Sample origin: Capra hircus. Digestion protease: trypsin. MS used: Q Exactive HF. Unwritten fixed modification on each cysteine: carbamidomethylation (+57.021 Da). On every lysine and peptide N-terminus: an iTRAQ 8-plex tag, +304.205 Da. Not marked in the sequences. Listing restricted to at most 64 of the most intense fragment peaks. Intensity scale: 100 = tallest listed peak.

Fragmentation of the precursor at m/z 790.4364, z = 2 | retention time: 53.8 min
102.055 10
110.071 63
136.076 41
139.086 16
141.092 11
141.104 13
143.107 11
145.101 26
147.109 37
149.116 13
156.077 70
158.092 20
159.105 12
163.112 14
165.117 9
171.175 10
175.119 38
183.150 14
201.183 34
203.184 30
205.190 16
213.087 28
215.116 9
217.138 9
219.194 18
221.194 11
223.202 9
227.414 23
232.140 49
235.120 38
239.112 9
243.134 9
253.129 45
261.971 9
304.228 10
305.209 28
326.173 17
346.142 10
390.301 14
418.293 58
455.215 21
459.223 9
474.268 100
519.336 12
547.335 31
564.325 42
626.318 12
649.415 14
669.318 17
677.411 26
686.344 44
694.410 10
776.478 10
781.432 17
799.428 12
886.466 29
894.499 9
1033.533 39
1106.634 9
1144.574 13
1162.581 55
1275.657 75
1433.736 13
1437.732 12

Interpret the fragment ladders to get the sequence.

Given a precursor m/z of 790.4364 and a charge of 2+, the neutral mass equals 1578.858 Da.

y ions: C-terminus first, starting mass water plus a proton (19.018):
y1 175.119: +156.101 = R
y2 232.140: +57.021 = G
y4 474.268: +242.128 = a gap, perhaps E + L/I
y6 686.344: +212.076 = a gap, perhaps D + P
y7 799.428: +113.084 = L/I
y8 886.466: +87.038 = S
y9 1033.533: +147.067 = F
y10 1162.581: +129.048 = E
MH+ minus the last y ion: 417.28 = L/I with the terminal +304.21

b series, read from the N-terminus, starting from a proton (1.007):
b1 418.293: +417.286 = L/I with the terminal +304.21
b2 547.335: +129.042 = E
b3 694.410: +147.075 = F
b4 781.432: +87.022 = S

The steps fix LEFSL[212.076][242.128]GR, where a mass stands for residues that they leave open. L stands for leucine or isoleucine, which have the same mass.

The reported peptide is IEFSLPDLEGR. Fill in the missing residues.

Gap 212.076 -> PD (212.080)
Gap 242.128 -> LE (242.127)
Peptide mass: 1578.856 Da (calculated).

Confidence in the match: 0.99
Explained peaks:
474.268  y4
418.293  b1
1162.581  y10
232.140  y2
686.344  y6
1033.533  y9
175.119  y1
547.335  b2
886.466  y8
455.215  int. PDLE
158.092  y1-NH3
781.432  b4
669.318  y6-NH3
390.301  a1
1144.574  y10-H2O
799.428  y7
519.336  a2
694.410  b3
102.055  imm. E
215.116  y2-NH3